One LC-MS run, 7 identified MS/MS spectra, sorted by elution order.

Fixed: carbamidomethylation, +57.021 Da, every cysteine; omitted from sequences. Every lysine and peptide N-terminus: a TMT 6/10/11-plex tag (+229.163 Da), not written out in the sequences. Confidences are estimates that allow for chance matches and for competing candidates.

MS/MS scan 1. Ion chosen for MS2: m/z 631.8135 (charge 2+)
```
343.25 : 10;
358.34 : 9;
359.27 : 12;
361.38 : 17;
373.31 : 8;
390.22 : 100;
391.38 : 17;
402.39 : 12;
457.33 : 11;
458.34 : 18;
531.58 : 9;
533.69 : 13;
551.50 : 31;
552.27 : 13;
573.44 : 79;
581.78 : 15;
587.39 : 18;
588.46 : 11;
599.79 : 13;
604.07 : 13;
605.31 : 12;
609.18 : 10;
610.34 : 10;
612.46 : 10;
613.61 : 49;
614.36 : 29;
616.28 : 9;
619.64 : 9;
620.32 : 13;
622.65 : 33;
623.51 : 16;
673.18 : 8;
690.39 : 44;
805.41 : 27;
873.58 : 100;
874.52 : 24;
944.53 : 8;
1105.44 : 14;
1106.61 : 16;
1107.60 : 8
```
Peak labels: y4 at 390.22, y7 +AND at 690.39, y8 +D at 805.41, b1 +L at 343.25, b2 +D at 458.34, b3 +D at 573.44, b6 +AND at 873.58, b7 +A at 944.53, y4-NH3 at 373.31, prec-H2O++ at 622.65, y4 isotope at 391.38, b6 isotope at 874.52
Candidate sequences:
* LDDANDAGSR 99%
PTMs: only the fixed ones
Chemical formula: C47[13C]4H84N15[15N]O21
Calculated mass: 1261.6101 Da
Share of listed intensity explained: 53%
Cleavages seen: 5 of 9
Source protein: DNA topoisomerase 2-alpha (Top2a, Q01320)
Observed mass: 1261.612 Da
Order not shown by the fragments: A4-D6, G8-R10

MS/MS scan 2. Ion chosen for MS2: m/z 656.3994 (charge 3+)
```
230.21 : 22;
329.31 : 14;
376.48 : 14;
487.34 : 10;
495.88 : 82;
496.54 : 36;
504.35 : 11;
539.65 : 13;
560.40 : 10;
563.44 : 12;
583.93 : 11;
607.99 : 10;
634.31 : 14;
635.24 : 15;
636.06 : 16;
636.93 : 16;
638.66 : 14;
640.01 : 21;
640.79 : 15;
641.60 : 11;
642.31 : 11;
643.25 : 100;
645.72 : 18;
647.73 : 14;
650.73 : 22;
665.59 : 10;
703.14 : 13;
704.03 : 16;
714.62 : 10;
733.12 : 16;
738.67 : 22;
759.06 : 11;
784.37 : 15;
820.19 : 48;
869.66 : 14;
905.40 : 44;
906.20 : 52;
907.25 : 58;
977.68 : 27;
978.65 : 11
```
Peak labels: y1 +K at 376.48, y2 +Q at 504.35, y4++ +KE at 495.88, y8++ at 703.14, y9++ +A at 738.67, y10++ +Y at 820.19, b1 +V at 329.31, b3 +YA at 563.44, b7 at 977.68, prec-H2O+++ at 650.73, b7 isotope at 978.65
Candidate sequences:
* VYAVLSDKEQK 99%
PTMs: only the fixed ones
Chemical formula: C81[13C]12H154N17[15N]3O25
Calculated mass: 1966.1708 Da
Share of listed intensity explained: 31%
Cleavages seen: 6 of 10
Source protein: DnaJ homolog subfamily C member 9 (Dnajc9, Q91WN1)
Observed mass: 1966.176 Da
Order not shown by the fragments: V4-D7, K8-E9

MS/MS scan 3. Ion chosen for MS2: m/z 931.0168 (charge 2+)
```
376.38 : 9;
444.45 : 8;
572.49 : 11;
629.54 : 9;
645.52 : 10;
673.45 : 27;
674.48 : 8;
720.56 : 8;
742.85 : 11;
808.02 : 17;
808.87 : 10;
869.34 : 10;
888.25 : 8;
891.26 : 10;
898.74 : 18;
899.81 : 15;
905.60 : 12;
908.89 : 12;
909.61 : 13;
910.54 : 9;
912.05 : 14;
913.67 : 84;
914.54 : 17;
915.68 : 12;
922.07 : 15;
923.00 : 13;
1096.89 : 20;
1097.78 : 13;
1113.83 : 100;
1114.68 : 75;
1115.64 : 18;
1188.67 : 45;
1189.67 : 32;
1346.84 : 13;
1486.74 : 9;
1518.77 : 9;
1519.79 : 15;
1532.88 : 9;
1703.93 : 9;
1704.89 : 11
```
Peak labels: y1 +K at 376.38, y4 +SQE at 720.56, y6 +GQ at 905.60, y8 +PW at 1188.67, y10 +GT at 1346.84, y12 +TA at 1518.77, b2 +LT at 444.45, b4 +AG at 572.49, b5 +T at 673.45, a5 or y9++ at 645.52, prec-H2O++ at 922.07, b5 isotope at 674.48, y8 isotope at 1189.67
Candidate sequences:
* LTAGTPWGQSQEK 99%
PTMs: only the fixed ones
Chemical formula: C77[13C]8H135N19[15N]2O25
Calculated mass: 1860.0147 Da
Share of listed intensity explained: 27%
Cleavages seen: 8 of 12
Source protein: FYN-binding protein 1 (Fyb1, O35601)
Observed mass: 1860.019 Da
Order not shown by the fragments: P6-W7, G8-Q9, S10-E12

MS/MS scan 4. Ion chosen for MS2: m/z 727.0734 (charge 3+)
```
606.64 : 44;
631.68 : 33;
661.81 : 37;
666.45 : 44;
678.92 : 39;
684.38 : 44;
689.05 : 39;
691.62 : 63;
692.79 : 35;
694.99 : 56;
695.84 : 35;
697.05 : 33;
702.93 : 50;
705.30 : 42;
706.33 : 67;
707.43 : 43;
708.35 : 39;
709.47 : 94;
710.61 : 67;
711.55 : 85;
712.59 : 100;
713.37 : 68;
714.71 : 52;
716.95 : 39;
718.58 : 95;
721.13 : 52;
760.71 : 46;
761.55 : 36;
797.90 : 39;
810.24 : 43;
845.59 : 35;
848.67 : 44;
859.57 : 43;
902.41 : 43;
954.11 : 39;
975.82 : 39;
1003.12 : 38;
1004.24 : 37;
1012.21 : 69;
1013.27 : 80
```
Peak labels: y9++ at 666.45, y12++ +TVS at 810.24, y13++ +A at 845.59, b14++ at 1003.12
Candidate sequences:
* FIATVSPEEETDKVR 98%
PTMs: only the fixed ones
Chemical formula: C91[13C]8H161N21[15N]2O31
Calculated mass: 2178.1938 Da
Share of listed intensity explained: 8%
Cleavages seen: 4 of 14
Source protein: Leucine-rich repeat and WD repeat-containing protein 1 (LRWD1, Q8BUI3)
Observed mass: 2178.198 Da
Order not shown by the fragments: F1-I2, T4-S6, P7-V14

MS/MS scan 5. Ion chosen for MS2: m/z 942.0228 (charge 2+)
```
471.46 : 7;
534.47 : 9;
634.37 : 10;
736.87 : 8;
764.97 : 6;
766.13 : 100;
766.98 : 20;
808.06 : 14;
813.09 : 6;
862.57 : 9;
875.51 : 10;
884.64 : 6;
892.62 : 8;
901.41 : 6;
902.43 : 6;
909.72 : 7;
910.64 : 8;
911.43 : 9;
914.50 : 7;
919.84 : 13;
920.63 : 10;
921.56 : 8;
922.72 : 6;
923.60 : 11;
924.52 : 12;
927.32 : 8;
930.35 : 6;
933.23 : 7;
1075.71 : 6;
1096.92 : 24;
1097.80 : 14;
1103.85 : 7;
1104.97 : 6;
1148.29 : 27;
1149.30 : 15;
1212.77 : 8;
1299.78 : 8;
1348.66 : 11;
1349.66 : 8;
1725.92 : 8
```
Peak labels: y8 at 875.51, y10 +EA at 1075.71, y11 +H at 1212.77, y12 +S at 1299.78, b2 +LQ at 471.46, a6 at 909.72, prec-H2O++ at 933.23
Candidate sequences:
* LQISHEAAACITALR 90%
PTMs: only the fixed ones
Chemical formula: C78[13C]4H140N23[15N]O24S
Calculated mass: 1882.0298 Da
Share of listed intensity explained: 11%
Cleavages seen: 5 of 14
Source protein: ATP-dependent RNA helicase A (Dhx9, E9QNN1)
Observed mass: 1882.031 Da
Order not shown by the fragments: L1-Q2, E6-A7, A8-R15

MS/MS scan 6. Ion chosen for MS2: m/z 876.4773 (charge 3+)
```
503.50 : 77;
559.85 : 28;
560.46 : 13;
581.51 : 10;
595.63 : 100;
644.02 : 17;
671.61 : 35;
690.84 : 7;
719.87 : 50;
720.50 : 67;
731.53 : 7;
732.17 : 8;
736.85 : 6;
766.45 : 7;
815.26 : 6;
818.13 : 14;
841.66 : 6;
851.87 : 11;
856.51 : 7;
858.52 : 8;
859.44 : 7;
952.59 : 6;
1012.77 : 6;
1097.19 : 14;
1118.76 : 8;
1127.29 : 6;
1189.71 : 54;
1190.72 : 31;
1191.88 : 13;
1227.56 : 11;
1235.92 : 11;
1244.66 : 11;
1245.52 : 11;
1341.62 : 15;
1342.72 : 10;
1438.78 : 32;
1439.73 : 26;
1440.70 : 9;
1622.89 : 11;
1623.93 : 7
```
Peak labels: y10 at 1244.66, y11 +P at 1341.62, y11++ at 671.61, y12 +P at 1438.78, y12++ at 719.87, y14 +LA at 1622.89, b5++ at 503.50, b6 +L at 1118.76, b6++ at 559.85, b7 +A at 1189.71, b7++ at 595.63, b8++ +P at 644.02, b16++ at 1127.29, b10-H2O++ at 732.17, b18++ or y10-NH3 at 1227.56, b7 isotope at 1190.72, y11 isotope at 1342.72, y12 isotope at 1439.73, y14 isotope at 1623.93
Candidate sequences:
* SSEKDLAPPPEECLQLISR 90%
PTMs: only the fixed ones
Chemical formula: C108[13C]8H193N27[15N]2O37S
Calculated mass: 2626.4042 Da
Share of listed intensity explained: 68%
Cleavages seen: 6 of 18
Source protein: Nuclear pore complex protein Nup88 (Nup88, Q8CEC0)
Observed mass: 2626.410 Da
Order not shown by the fragments: S1-D5, P10-L16, I17-R19

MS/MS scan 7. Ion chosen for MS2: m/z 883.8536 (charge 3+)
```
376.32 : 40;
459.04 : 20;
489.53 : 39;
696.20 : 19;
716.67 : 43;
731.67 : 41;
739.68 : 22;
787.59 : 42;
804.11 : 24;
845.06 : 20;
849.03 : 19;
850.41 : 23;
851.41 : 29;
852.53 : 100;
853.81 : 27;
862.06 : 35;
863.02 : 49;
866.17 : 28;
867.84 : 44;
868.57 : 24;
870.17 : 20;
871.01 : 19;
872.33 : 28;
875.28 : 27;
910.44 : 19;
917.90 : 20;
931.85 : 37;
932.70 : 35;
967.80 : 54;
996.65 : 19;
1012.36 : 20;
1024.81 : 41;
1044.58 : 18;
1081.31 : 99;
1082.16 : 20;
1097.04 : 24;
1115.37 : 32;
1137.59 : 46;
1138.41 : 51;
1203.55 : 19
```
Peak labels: y1 +K at 376.32, y2 +I at 489.53, y4 +NL at 716.67, y13++ at 867.84, b4++ at 459.04, b8++ at 696.20, b9++ +S at 739.68, b10++ +E at 804.11, b13++ +QQA at 967.80, b14++ +N at 1024.81, b15++ +L at 1081.31, b16++ +I at 1137.59, b5-NH3 at 996.65, y5 or b3 at 787.59, y14++ or b12++ at 931.85
Candidate sequences:
* SKLEPYTLSEQQANLIK 99%
PTMs: only the fixed ones
Chemical formula: C111[13C]12H204N25[15N]3O35
Calculated mass: 2648.5358 Da
Share of listed intensity explained: 44%
Cleavages seen: 8 of 16
Source protein: E3 ubiquitin-protein ligase UHRF1 (Uhrf1, Q8VDF2)
Observed mass: 2648.539 Da
Order not shown by the fragments: S1-E4, P5-L8, Q11-A13

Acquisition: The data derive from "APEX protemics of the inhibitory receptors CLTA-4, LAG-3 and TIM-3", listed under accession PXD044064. Biological source: Mus musculus. Conditions of this sample: strain: CL4 TCR transgenic BALB/c; material: CD8+ cytotoxic T cells; medium: IL-2 medium; extract: streptavidin pull-down of APEX2 biotinylated proteins. Digestion was done with trypsin. Setup: Orbitrap Fusion, CID. MS2 resolution: low (0.5 m/z tolerance).